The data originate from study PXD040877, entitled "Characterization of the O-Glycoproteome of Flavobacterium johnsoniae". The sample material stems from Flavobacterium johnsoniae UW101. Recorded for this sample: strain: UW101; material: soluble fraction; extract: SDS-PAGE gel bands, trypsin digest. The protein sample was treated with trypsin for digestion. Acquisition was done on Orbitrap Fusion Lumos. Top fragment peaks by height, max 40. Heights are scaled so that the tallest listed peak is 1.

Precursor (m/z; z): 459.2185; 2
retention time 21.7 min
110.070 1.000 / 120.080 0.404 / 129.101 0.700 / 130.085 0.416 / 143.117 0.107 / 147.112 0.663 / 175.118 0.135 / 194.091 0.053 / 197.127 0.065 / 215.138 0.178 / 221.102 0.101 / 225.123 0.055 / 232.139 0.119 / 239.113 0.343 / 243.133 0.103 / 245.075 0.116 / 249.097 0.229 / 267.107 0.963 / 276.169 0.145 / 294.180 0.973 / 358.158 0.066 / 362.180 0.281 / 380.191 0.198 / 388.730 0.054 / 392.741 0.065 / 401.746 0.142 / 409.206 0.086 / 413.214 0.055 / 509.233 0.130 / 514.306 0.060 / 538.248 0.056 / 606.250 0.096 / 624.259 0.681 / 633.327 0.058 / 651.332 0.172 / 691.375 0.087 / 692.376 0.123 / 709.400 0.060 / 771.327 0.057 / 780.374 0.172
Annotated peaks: immonium H 110.070; immonium F 120.080; y1-H2O 129.101; y1-NH3 130.085; y1 147.112; EI-CO internal 215.138; EI-H2O internal 225.123; a2 239.113; EI internal 243.133; ED internal 245.075; b2-H2O 249.097; b2 267.107; y2-H2O 276.169; y2 294.180; IED internal 358.158; b3-H2O 362.180; b3 380.191; y3 409.206; b4 509.233; y4 538.248; b5-H2O 606.250; b5 624.259; y5-H2O 633.327; y5 651.332; b6 771.327; y6 780.374
Peptide candidates:
* HEIEDFK 0.99
Calculated mass: 916.4290 Da
Mass error: -7.2 ppm
Backbone bonds with an ion: 6 of 6
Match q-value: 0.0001
Protein match: Chaperone protein ClpB (clpB, A5FED1)
Residues: 472-478
Precursor neutral mass: 916.422 Da
Order not shown by the fragments: none